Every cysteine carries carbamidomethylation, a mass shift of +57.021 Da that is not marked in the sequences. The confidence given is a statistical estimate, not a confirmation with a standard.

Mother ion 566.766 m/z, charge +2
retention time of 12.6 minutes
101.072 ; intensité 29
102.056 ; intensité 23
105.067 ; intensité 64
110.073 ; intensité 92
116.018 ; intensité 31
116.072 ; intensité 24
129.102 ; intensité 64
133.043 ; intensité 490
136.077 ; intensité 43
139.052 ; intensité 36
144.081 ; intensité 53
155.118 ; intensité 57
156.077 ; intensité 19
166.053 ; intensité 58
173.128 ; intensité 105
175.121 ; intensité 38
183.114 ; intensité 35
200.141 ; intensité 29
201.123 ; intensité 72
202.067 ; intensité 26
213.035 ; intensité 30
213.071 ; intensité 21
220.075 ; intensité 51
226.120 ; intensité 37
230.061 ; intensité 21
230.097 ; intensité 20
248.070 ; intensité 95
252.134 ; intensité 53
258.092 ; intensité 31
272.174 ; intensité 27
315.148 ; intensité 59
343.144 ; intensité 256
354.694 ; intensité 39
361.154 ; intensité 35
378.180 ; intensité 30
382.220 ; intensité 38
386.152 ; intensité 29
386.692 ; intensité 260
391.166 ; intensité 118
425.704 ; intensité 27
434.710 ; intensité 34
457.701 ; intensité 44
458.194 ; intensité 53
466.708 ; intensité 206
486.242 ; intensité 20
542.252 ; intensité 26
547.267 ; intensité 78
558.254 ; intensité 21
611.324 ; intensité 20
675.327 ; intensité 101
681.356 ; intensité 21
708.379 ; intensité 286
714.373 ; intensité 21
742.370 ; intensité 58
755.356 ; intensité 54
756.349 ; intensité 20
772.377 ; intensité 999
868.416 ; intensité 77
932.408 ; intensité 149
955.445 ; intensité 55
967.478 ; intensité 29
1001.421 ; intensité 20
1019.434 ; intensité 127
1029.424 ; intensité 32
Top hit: LSCPQRPQM(ox)
Probability correct: 0.99
Mods: oxidation on M9
Elemental formula: C45H77N15O15S2
Calculated monoisotopic mass: 1131.5165 Da
Intensity explained: 82%
Backbone bonds with an ion: 7 of 8
Source protein: Mucin-6 (MUC6, Q6W4X9)
Position in protein: 751-759
Taxon: Homo sapiens
Observed mass: 1131.517 Da
Fragment annotation: [(101.072, "imm Q"), (102.056, "y1-CH4SO"), (133.043, "imm C(cam)"), (166.053, "y1"), (173.128, "a2"), (183.114, "b2-H2O"), (201.123, "b2"), (220.075, "int. SC-CO"), (226.120, "int. PQ"), (230.061, "int. SC-H2O"), (230.097, "int. CP-CO"), (248.070, "int. SC"), (258.092, "int. CP"), (343.144, "b3-H2O"), (354.694, "y6-CH4SO 2+"), (361.154, "b3"), (378.180, "y6-NH3 2+"), (382.220, "int. PQR"), (386.152, "int. CPQ"), (386.692, "y6 2+"), (391.166, "y3"), (434.710, "y7-CH4SO 2+"), (458.194, "y7-NH3 2+"), (466.708, "y7 2+"), (542.252, "int. CPQR"), (547.267, "y4"), (558.254, "parent-NH3 2+"), (611.324, "y5-CH4SO"), (675.327, "y5"), (708.379, "y6-CH4SO"), (714.373, "a6"), (742.370, "b6"), (755.356, "y6-NH3"), (772.377, "y6"), (868.416, "y7-CH4SO"), (932.408, "y7"), (955.445, "y8-CH4SO"), (967.478, "b8"), (1001.421, "y8-H2O"), (1019.434, "y8")]

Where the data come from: Biological source: Homo sapiens. The spectra were recorded with HCD fragmentation.